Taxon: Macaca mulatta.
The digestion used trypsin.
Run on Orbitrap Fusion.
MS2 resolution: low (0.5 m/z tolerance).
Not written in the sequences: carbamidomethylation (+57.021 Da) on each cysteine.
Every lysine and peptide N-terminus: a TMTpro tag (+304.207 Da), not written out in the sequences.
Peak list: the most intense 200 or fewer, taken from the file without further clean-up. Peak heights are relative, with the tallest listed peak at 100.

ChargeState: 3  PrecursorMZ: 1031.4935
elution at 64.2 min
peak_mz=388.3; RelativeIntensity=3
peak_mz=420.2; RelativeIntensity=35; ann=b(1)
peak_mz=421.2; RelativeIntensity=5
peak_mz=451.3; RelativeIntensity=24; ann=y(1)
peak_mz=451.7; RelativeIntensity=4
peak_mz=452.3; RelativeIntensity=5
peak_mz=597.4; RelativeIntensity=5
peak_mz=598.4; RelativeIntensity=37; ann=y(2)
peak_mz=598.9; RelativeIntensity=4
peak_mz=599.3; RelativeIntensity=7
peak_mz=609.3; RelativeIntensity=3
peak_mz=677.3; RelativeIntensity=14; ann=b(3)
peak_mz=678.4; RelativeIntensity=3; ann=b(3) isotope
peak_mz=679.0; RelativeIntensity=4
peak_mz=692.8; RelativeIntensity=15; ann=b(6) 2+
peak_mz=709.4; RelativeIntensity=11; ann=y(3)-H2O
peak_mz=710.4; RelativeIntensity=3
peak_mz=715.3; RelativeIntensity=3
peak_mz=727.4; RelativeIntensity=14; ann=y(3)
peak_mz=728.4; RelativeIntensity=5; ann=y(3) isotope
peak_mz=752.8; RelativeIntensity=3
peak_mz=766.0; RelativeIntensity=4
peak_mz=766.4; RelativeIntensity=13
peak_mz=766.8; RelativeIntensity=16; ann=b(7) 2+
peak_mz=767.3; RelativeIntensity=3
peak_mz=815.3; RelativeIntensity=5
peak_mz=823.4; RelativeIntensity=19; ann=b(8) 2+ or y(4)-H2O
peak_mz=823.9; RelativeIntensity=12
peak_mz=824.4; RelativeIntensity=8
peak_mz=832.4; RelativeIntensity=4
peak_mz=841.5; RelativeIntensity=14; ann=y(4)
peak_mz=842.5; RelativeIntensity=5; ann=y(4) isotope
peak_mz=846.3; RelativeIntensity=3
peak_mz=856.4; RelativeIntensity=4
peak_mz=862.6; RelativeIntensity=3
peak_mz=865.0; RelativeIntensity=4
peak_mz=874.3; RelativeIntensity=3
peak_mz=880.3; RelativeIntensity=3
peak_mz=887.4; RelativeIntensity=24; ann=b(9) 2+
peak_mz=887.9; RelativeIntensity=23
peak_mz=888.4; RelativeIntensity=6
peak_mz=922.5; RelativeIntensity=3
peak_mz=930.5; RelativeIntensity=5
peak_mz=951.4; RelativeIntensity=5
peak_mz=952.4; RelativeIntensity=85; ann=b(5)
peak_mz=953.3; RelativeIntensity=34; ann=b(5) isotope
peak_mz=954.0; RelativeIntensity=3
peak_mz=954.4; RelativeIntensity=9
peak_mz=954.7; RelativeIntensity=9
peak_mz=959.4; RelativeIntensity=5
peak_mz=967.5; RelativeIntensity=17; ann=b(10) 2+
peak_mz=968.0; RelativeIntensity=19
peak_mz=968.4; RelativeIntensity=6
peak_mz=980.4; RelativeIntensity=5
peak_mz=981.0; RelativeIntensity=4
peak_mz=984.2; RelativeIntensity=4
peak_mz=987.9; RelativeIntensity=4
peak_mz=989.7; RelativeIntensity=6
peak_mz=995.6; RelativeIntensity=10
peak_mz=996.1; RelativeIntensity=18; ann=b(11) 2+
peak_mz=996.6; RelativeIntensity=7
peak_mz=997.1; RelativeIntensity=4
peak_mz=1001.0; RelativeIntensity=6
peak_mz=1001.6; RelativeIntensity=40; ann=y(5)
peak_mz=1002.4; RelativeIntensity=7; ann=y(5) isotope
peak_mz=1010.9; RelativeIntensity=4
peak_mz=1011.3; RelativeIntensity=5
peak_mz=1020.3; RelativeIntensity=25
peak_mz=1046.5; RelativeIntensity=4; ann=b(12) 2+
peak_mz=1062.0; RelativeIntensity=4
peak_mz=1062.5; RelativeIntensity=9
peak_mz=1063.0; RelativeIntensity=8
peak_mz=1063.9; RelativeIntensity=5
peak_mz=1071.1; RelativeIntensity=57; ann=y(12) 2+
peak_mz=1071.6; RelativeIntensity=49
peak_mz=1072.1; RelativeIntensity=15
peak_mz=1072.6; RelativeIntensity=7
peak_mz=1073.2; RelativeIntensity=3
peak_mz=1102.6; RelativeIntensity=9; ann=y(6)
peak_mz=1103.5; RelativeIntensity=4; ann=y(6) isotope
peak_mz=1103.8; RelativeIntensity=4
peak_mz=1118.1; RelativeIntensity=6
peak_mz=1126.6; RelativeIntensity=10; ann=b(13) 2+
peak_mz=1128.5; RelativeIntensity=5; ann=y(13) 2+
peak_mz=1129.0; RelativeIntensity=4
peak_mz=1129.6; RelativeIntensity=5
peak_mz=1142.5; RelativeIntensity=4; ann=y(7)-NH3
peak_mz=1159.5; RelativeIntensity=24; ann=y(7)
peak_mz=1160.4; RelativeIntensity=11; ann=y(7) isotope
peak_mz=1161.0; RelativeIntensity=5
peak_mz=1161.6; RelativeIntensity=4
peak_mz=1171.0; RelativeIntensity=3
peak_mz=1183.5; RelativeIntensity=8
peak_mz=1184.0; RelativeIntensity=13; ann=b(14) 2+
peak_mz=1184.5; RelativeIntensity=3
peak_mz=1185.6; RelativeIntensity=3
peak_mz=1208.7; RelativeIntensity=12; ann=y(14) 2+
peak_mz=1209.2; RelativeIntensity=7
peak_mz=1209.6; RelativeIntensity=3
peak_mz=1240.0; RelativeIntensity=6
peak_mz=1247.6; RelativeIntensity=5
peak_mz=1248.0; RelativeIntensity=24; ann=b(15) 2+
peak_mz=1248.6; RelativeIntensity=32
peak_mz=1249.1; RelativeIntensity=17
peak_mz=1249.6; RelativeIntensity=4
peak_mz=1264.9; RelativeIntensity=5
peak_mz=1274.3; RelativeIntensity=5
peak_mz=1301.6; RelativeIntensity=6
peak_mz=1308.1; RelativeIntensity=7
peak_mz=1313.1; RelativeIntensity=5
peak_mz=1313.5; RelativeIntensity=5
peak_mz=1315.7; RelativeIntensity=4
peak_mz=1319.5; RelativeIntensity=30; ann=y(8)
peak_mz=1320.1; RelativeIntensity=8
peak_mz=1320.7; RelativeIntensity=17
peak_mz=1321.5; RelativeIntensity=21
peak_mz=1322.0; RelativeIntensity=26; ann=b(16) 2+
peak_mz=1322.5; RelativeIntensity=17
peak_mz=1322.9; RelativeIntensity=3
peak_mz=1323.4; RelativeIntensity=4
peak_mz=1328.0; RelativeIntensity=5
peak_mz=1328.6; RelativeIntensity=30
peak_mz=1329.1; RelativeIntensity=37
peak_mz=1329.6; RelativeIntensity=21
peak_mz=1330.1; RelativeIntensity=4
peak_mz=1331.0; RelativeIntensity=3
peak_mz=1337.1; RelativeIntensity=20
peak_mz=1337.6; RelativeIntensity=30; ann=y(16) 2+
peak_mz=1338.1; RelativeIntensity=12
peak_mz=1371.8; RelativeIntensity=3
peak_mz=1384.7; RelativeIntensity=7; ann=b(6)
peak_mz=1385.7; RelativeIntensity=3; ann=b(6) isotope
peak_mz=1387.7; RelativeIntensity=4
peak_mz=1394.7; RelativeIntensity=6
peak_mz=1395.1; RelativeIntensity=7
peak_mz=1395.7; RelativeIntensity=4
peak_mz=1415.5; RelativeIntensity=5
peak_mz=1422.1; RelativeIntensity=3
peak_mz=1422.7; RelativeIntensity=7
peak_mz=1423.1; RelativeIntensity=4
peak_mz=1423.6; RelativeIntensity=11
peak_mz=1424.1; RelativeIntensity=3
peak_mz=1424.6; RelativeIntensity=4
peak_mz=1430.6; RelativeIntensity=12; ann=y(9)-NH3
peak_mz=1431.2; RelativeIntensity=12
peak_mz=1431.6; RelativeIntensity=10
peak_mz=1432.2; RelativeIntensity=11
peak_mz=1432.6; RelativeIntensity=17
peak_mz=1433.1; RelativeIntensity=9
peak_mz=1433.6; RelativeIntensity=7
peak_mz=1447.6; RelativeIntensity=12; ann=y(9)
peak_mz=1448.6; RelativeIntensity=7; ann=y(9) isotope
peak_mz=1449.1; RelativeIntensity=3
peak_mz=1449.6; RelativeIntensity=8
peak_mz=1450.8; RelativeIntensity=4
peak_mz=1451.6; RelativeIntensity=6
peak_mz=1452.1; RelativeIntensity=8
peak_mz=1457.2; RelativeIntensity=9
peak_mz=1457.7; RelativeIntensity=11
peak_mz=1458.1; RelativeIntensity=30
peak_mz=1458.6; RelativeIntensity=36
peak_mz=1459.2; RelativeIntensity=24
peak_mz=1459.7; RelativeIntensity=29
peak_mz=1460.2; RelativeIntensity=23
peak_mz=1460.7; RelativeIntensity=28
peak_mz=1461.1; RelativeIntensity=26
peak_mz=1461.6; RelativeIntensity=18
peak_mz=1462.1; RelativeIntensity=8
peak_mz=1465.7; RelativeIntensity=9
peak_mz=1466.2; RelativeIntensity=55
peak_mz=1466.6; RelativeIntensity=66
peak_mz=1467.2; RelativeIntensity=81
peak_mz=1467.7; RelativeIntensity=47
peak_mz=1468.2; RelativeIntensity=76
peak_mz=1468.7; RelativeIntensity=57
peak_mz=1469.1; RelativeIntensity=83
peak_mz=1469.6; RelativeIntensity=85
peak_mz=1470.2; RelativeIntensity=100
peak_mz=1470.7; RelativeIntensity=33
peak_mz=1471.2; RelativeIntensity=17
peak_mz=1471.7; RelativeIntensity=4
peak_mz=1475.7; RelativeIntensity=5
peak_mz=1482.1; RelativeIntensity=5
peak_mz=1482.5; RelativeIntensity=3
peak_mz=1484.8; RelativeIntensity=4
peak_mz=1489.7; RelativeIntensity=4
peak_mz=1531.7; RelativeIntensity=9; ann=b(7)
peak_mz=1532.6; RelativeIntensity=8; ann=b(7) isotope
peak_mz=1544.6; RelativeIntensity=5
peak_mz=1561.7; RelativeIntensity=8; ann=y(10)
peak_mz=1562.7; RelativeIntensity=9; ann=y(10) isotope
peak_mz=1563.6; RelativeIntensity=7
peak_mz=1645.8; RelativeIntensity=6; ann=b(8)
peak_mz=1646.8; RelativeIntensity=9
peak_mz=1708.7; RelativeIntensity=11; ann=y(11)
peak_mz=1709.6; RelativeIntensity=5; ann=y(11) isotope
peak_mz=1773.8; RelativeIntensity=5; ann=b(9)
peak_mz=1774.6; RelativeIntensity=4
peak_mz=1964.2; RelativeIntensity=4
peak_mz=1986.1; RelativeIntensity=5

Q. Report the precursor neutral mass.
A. A neutral mass of 3091.459 Da follows from (m/z − 1.00728) × 3.

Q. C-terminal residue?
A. Lysine, i.e. K.

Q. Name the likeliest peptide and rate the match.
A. DQECDKFNQCGTCNEFK - high, 99%

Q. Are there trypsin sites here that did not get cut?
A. 1 (after K6).